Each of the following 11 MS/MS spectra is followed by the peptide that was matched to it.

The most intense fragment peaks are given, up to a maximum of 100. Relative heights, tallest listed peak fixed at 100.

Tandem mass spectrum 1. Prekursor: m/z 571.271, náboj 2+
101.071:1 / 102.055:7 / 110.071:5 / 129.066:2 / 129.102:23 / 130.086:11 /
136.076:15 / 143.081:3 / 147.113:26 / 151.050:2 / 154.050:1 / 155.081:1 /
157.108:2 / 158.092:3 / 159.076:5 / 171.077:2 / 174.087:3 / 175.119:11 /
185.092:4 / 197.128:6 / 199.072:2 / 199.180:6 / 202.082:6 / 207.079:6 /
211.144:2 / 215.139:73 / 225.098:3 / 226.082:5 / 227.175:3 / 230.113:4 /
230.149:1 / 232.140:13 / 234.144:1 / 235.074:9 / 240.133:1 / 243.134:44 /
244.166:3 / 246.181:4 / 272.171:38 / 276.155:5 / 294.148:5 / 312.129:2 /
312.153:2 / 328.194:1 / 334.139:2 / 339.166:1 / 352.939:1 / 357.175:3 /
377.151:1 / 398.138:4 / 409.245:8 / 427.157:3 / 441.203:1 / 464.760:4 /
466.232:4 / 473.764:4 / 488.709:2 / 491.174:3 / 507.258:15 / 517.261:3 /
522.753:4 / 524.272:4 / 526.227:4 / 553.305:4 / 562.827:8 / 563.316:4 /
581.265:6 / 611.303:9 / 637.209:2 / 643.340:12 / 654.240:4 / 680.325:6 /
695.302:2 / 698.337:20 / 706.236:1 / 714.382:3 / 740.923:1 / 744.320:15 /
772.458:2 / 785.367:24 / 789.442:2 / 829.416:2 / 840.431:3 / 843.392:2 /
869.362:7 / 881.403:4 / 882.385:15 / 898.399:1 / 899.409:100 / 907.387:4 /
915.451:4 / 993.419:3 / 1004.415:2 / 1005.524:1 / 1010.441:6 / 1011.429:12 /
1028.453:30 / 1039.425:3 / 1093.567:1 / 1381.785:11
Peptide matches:
1. LENSSSDYVK - very high, 99%
Theoretical neutral mass: 1140.5299 Da; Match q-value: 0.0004; Order not fixed by the main ion series: none
Peak identities:
ion	m/z
imm E	102.055
y1-18	129.102
y1-17	130.086
imm Y	136.076
y1	147.113
int(NS-28)	174.087
int(NS)	202.082
a2	215.139
b2	243.134
y2	246.181
b3-18	339.166
b3	357.175
y3	409.245
y8-18^2	441.203
y4	524.272
y5	611.303
y6-18	680.325
y6	698.337
y7	785.367
y8-18	881.403
y8-17	882.385
y8	899.409
y9-18	1010.441
y9-17	1011.429
y9	1028.453

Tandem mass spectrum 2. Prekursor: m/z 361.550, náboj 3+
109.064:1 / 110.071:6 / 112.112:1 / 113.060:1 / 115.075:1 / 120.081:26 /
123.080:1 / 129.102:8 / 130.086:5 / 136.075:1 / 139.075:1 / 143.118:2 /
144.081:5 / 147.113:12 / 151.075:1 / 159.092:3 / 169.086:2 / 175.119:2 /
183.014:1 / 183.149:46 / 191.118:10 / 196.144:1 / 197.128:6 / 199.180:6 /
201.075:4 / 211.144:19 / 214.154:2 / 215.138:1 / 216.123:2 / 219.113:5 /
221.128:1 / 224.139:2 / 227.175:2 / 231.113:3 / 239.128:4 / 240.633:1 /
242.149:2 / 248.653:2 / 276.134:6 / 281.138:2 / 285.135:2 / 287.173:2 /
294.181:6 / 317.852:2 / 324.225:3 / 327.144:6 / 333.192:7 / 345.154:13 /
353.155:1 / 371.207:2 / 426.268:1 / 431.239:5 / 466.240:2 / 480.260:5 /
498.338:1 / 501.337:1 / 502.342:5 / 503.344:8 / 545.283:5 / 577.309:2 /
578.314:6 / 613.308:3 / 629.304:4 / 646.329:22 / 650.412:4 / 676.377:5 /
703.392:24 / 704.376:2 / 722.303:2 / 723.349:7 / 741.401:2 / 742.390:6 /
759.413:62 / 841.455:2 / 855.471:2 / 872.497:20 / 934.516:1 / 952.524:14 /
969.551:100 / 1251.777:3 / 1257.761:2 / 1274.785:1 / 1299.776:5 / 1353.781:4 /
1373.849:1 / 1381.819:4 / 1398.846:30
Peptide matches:
1. IPILTNHFK - very high, 99%
Theoretical neutral mass: 1081.6284 Da; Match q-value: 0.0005; Order not fixed by the main ion series: none
Peak identities:
ion	m/z
imm H	110.071
imm F	120.081
y1-18	129.102
y1-17	130.086
y1	147.113
a2	183.149
int(LT-18)	197.128
int(IL-28)	199.180
b2	211.144
int(LT)	215.138
y3^2	216.123
int(IL)	227.175
int(HF)	285.135
y2	294.181
b3	324.225
int(TNH)	353.155
y6-18^2	371.207
y3	431.239
int(LTNH)	466.240
y4	545.283
y5-17	629.304
y5	646.329
int(PILTNH)	676.377
y6-18	741.401
y6-17	742.390
y6	759.413
y7-17	855.471
y7	872.497
y8-17	952.524
y8	969.551

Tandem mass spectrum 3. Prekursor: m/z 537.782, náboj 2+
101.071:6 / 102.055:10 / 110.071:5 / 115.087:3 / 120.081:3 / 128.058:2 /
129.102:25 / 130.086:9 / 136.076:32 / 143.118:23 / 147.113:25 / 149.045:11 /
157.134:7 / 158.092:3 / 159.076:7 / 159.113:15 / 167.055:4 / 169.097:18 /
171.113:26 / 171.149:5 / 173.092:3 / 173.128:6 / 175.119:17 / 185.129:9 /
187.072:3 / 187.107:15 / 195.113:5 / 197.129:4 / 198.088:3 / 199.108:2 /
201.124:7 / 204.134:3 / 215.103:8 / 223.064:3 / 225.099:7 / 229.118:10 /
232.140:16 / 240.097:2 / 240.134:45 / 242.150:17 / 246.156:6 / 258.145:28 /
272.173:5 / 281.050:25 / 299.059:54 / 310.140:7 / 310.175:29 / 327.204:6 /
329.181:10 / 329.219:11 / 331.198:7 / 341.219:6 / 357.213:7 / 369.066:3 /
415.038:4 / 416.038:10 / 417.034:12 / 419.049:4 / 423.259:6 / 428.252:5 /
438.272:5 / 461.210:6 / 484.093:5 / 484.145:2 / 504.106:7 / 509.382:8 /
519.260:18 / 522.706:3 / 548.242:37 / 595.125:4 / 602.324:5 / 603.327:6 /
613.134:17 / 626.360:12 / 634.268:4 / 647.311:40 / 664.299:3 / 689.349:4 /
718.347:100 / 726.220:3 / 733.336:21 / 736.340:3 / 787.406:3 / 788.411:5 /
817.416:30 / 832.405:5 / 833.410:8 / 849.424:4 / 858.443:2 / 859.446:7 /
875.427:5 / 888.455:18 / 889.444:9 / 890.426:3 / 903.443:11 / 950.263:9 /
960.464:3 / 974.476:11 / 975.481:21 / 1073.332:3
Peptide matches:
1. VSAVAVSNDGR - very high, 99%
Theoretical neutral mass: 1073.5465 Da; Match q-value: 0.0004; Order not fixed by the main ion series: N8-D9
Peak identities:
ion	m/z
y1-17	158.092
a2	159.113
b2-18	169.097
y1	175.119
b2	187.107
y2	232.140
b3-18	240.134
int(AVA)	242.150
b3	258.145
int(SAVA)	329.181
a4	329.219
int(AVAV)	341.219
b4	357.213
b5	428.252
y4	461.210
y5	548.242
y6	647.311
y7	718.347
y8	817.416
y9	888.455
y10	975.481

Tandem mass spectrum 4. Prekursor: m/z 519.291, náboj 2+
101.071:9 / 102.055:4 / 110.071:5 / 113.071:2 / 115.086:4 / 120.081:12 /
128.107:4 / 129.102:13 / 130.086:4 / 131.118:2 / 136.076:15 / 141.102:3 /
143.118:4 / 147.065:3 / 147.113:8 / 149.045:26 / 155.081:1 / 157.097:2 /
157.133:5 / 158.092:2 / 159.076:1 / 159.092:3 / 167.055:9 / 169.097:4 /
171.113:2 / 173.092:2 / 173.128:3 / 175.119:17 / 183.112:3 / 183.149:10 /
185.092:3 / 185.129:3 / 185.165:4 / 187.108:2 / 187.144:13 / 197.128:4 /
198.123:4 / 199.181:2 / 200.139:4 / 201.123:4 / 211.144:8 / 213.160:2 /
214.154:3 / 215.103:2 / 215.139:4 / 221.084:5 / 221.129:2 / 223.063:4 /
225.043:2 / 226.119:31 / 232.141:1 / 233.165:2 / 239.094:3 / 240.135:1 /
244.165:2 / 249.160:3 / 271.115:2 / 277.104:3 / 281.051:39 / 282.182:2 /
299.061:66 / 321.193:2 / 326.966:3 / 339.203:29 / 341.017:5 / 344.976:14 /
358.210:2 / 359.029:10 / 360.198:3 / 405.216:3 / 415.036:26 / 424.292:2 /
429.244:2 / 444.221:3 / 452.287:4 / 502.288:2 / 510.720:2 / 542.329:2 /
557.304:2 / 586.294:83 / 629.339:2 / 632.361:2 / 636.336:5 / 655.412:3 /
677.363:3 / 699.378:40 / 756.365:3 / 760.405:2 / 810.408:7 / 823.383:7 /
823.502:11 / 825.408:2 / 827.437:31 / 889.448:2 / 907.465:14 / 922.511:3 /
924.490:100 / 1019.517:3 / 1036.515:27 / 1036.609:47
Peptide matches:
1. IPQLPENAR - very high, 99%
Theoretical neutral mass: 1036.5665 Da; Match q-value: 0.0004; Order not fixed by the main ion series: P5-E6, N7-A8
Peak identities:
ion	m/z
imm Q	101.071
imm E	102.055
y1-17	158.092
y1	175.119
a2	183.149
b2	211.144
b3-18	321.193
b3	339.203
y3	360.198
y7-18^2	405.216
a4	424.292
b4	452.287
y5	586.294
y6	699.378
y7-17	810.408
y7	827.437
y8-17	907.465
y8	924.490

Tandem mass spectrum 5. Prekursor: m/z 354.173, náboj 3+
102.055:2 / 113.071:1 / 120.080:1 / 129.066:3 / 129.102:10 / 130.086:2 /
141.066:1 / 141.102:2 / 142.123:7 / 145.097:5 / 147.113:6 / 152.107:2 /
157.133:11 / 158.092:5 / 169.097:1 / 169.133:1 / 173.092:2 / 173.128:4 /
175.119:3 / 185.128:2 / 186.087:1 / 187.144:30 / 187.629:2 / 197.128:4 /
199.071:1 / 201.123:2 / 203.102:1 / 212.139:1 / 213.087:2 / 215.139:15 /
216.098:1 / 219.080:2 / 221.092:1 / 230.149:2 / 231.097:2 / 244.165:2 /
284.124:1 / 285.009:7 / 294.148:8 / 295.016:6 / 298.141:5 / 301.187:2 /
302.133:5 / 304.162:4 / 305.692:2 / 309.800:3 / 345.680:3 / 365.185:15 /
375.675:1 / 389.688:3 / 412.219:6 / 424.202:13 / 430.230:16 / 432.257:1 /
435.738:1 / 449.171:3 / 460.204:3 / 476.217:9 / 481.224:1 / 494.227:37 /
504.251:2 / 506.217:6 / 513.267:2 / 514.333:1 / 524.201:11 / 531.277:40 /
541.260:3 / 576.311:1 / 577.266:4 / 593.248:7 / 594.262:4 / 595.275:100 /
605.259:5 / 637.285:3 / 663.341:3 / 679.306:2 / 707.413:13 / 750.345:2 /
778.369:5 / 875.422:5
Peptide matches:
1. NAPDSSDAKR - high, 90%
Theoretical neutral mass: 1059.4945 Da; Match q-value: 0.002; Order not fixed by the main ion series: N1-A2, S6-D7, A8-K9
Peak identities:
ion	m/z
a2	158.092
y1	175.119
b2	186.087
y3^2	187.629
y7^2	389.688
y5	576.311
y6	663.341
y7	778.369
y8	875.422

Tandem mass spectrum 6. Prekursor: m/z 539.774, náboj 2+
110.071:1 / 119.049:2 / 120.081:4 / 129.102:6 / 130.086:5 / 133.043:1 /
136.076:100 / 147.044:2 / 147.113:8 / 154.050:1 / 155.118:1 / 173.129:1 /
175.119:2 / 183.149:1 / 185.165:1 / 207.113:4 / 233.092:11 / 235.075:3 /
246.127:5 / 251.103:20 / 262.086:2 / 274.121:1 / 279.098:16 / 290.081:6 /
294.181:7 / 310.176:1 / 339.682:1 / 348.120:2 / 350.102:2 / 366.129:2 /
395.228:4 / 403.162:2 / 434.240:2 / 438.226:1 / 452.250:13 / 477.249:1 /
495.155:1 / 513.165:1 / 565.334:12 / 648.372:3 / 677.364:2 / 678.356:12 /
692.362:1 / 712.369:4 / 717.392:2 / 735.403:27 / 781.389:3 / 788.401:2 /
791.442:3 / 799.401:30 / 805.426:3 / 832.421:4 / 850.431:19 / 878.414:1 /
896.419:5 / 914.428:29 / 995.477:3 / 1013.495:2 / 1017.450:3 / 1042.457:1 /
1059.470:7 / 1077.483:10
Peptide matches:
1. C[Carbamidomethyl]LQSLAC[Carbamidomethyl]VK - high, 90%
Theoretical neutral mass: 1077.5311 Da; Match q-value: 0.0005; Order not fixed by the main ion series: C1-L2, S4-L5, A6-V8
Peak identities:
ion	m/z
y1-18	129.102
y1-17	130.086
a1	133.043
y1	147.113
a2	246.127
b2	274.121
y4	477.249
y6	677.364
y7-17	788.401
y7	805.426
b8-18	914.428

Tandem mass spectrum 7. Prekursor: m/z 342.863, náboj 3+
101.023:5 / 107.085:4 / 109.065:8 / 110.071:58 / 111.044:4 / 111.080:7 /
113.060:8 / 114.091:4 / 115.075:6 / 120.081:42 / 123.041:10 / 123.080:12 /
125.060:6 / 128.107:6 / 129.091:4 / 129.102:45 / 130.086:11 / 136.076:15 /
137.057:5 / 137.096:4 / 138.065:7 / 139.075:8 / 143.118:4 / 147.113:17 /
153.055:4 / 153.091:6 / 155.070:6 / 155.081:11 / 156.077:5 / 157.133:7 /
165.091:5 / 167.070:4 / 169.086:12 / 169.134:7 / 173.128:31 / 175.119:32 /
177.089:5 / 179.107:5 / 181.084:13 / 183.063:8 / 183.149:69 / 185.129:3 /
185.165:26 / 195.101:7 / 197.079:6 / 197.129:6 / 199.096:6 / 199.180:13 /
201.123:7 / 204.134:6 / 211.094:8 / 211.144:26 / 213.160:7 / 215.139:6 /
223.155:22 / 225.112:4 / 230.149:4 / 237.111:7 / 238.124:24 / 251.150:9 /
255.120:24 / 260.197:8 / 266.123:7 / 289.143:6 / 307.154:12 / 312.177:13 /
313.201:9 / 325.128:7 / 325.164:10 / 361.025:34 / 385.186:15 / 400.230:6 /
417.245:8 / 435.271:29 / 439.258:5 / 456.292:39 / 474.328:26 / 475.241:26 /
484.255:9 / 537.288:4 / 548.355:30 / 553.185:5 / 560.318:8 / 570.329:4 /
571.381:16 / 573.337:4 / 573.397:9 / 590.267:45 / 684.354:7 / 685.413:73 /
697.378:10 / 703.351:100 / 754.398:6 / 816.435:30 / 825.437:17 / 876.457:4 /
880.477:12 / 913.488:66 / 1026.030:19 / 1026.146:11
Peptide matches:
1. IPIIDYHR - very high, 99%
Theoretical neutral mass: 1025.5658 Da; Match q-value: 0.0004; Order not fixed by the main ion series: none
Peak identities:
ion	m/z
imm H	110.071
imm Y	136.076
y1	175.119
a2	183.149
b2	211.144
y3^2	238.124
y2	312.177
int(PIID)	439.258
y3	475.241
y4	590.267
y5	703.351
y6	816.435
y7	913.488

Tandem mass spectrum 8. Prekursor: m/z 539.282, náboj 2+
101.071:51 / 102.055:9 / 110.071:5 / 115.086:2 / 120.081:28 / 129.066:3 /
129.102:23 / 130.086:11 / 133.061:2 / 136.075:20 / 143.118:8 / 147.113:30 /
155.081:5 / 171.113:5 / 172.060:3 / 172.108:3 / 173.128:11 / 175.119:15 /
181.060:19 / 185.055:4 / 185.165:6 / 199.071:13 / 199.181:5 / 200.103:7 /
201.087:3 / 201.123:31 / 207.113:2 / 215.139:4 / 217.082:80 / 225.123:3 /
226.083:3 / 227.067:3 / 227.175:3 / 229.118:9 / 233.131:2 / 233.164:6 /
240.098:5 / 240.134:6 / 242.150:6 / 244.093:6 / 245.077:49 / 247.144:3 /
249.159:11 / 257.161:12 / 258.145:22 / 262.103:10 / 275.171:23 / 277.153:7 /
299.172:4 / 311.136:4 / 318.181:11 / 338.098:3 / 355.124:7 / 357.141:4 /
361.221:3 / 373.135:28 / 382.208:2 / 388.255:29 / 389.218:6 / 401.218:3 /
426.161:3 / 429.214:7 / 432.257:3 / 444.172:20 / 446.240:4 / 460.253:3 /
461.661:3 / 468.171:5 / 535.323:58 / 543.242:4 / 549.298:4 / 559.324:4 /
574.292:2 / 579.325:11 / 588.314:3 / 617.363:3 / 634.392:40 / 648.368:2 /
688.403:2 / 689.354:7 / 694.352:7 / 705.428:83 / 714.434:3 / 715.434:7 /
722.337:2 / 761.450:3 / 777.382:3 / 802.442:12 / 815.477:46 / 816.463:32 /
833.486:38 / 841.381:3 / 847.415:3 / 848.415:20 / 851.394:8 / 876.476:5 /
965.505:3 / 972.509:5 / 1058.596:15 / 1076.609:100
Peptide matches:
1. DEQAVFLQK - very high, 99%
Theoretical neutral mass: 1076.5502 Da; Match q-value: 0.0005; Order not fixed by the main ion series: D1-E2
Peak identities:
ion	m/z
imm Q	101.071
imm E	102.055
imm F	120.081
y1-18	129.102
y1-17	130.086
int(AV-28)	143.118
y1	147.113
int(AV)	171.113
int(QA-28)	172.108
int(QA)	200.103
a2	217.082
b2-18	227.067
int(LQ)	242.150
b2	245.077
int(VF)	247.144
y2-18	257.161
y2-17	258.145
y2	275.171
int(QAV)	299.172
int(AVF)	318.181
b3-18	355.124
b3	373.135
y3	388.255
int(FLQ)	389.218
b4-18	426.161
b4	444.172
int(QAVF)	446.240
y4	535.323
b5	543.242
y5-17	617.363
y5	634.392
y6-17	688.403
y6	705.428
y7-17	816.463
y7	833.486

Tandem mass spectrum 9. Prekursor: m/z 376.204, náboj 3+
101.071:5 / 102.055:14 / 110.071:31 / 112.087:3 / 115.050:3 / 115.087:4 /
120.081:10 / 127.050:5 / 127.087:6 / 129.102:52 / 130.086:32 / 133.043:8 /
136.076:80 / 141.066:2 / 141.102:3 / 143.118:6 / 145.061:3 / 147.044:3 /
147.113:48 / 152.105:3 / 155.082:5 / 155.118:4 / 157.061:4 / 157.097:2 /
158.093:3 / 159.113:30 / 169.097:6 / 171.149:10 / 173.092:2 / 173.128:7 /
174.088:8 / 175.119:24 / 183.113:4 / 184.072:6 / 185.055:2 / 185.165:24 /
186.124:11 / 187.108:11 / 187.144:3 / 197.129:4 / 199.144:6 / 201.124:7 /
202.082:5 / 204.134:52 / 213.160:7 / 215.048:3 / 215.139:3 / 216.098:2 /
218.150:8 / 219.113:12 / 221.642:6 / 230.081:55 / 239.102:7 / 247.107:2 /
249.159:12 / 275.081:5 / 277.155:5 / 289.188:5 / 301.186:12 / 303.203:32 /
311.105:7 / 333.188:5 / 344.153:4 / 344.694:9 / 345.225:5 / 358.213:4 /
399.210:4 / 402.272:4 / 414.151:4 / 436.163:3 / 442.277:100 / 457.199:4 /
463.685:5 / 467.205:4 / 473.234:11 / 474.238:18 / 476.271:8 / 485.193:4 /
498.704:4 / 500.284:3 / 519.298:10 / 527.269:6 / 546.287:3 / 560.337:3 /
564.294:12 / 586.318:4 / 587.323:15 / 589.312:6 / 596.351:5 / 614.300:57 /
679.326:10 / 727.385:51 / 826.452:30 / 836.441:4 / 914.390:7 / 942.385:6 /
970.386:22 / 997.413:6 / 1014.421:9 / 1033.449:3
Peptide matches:
1. NSVVLSQHSR - very high, 99%
Theoretical neutral mass: 1125.5891 Da; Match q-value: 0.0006; Order not fixed by the main ion series: N1-S2, H8-S9
Peak identities:
ion	m/z
imm Q	101.071
imm H	110.071
imm R-17	112.087
y1-17	158.093
a2	174.088
y1	175.119
b2-18	184.072
b2-17	185.055
b2	202.082
y3	399.210
y4	527.269
y5	614.300
y6	727.385
y7	826.452

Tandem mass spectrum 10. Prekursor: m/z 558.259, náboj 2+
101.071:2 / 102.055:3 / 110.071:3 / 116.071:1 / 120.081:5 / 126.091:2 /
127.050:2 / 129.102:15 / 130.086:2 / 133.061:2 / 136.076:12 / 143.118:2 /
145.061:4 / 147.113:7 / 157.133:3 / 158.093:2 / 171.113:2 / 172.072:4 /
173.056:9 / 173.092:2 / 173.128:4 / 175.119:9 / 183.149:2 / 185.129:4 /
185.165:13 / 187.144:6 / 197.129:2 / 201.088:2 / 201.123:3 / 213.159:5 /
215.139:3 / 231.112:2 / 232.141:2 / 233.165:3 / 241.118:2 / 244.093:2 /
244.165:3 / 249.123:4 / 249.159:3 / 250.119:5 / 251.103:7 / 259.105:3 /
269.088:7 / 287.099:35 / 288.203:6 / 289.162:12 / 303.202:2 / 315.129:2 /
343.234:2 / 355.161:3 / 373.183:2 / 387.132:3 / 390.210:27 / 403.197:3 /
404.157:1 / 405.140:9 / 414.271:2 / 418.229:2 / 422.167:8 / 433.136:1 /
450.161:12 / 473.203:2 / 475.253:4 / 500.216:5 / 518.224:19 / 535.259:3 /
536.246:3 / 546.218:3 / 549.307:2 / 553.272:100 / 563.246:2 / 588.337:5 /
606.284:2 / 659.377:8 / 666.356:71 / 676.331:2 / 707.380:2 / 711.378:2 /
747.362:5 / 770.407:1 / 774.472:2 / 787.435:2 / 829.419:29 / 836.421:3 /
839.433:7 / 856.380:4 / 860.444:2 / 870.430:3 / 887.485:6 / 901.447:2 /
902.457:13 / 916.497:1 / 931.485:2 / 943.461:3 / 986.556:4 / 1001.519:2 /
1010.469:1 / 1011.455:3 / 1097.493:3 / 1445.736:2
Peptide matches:
1. DGNYLYTGGR - very high, 99%
Theoretical neutral mass: 1114.5043 Da; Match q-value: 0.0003; Order not fixed by the main ion series: D1-G2
Peak identities:
ion	m/z
imm Y	136.076
a2	145.061
y1-17	158.093
int(GN)	172.072
b2	173.056
y1	175.119
y2	232.141
a3	259.105
b3-18	269.088
b3	287.099
y3	289.162
y4-17	373.183
y4	390.210
a4	422.167
b4-17	433.136
b4	450.161
y5-18	535.259
y5-17	536.246
b5-17	546.218
y5	553.272
b5	563.246
y6	666.356
y7	829.419
y8	943.461

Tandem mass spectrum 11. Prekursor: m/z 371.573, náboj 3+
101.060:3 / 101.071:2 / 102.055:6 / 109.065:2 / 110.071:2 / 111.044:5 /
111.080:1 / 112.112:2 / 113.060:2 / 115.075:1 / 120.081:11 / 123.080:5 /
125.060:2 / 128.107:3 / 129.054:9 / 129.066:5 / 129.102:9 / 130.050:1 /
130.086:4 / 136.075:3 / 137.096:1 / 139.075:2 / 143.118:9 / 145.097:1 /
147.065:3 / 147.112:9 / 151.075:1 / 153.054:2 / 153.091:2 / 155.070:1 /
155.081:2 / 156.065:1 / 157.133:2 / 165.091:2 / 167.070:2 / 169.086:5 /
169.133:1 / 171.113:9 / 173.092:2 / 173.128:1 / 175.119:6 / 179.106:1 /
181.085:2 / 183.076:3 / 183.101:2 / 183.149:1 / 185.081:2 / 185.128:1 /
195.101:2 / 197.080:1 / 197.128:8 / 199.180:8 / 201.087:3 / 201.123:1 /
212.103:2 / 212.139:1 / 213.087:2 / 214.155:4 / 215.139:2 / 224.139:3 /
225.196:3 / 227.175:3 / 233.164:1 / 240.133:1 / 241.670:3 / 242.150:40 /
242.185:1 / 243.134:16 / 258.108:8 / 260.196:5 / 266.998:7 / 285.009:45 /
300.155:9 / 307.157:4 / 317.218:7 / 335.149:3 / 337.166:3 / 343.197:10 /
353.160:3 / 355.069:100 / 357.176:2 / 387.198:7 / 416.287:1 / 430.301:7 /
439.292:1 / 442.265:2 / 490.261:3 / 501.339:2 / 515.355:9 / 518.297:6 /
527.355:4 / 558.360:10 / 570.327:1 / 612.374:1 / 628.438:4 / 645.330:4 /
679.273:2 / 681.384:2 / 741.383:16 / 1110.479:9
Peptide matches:
1. LKEALGALGLK - high, 90%
Theoretical neutral mass: 1111.6965 Da; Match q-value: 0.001; Order not fixed by the main ion series: L1-K2, E3-A4
Peak identities:
ion	m/z
imm E	102.055
y1-18	129.102
y1-17	130.086
y1	147.112
b2	242.185
y2	260.196
y3	317.218
y4	430.301
b4	442.265
y5	501.339
y6	558.360
b6	612.374

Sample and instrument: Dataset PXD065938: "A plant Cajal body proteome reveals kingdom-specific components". Biological source: Nicotiana benthamiana. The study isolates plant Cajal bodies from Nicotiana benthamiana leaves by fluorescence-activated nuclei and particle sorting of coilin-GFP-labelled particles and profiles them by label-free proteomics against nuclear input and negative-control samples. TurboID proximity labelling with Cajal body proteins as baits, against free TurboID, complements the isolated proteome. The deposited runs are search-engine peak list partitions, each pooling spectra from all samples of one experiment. Peptides were produced with trypsin as the protease. Multiply charged fragments may be listed at their singly charged m/z, since the data were charge-deconvoluted.